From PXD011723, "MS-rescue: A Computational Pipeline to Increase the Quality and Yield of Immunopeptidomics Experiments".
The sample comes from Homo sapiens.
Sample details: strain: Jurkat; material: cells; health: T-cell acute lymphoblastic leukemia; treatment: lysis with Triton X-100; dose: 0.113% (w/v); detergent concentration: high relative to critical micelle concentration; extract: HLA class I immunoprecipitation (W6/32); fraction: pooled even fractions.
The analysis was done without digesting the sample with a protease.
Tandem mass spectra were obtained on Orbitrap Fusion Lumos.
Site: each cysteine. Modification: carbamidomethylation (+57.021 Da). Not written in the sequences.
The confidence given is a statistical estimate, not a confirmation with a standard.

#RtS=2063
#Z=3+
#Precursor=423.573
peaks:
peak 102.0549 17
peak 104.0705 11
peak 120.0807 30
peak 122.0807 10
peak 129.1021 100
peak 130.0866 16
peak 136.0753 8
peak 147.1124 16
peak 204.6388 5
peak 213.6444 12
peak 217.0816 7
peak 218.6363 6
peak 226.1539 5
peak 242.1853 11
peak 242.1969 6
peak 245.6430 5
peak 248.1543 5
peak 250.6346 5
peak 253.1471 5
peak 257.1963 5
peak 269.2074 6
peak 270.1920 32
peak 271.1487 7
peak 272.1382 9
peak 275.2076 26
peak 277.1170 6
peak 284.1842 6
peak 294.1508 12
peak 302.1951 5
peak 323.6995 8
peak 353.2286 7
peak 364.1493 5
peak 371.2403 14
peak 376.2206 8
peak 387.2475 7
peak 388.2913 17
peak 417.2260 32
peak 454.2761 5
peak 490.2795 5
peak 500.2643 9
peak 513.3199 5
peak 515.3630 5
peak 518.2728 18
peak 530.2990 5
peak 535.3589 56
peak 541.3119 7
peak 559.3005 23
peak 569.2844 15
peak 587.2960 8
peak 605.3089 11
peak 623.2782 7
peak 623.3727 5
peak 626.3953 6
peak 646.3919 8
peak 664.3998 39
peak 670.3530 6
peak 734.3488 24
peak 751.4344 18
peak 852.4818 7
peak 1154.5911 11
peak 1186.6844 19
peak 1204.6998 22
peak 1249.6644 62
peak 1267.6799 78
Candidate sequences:
* RLM(ox)TSEFLKK: almost certain
Elemental formula: C56H97N15O16S
Calculated monoisotopic mass: 1267.6958 Da
Explained intensity: 60%
Bond coverage: 8 of 9
From protein: Microtubule-associated protein 9 (MAP9, Q49MG5)
Protein's organism: Homo sapiens
Peak annotations: 147.1124 [y1] | 275.2076 [y2] | 388.2913 [y3] | 535.3589 [y4] | 664.3998 [y5] | 751.4344 [y6] | 376.2206 [y6^2] | 852.4818 [y7] | 500.2643 [y8^2] | 270.1920 [b2] | 417.2260 [b3] | 518.2728 [b4] | 605.3089 [b5] | 734.3488 [b6] | 129.1021 [y1-H2O] | 130.0866 [y1-NH3] | 257.1963 [y2-H2O] | 646.3919 [y5-H2O] | 323.6995 [y5-H2O^2] | 353.2286 [b3-CH4SO] | 454.2761 [b4-CH4SO] | 250.6346 [b4-H2O^2] | 541.3119 [b5-CH4SO] | 587.2960 [b5-H2O] | 294.1508 [b5-H2O^2] | 670.3530 [b6-CH4SO] | 242.1969 [a2] | 490.2795 [a4] | 217.0816 [int SE] | 242.1853 [int LK] | 277.1170 [int EF] | 364.1493 [int SEF] | 102.0549 [imm E] | 120.0807 [imm F]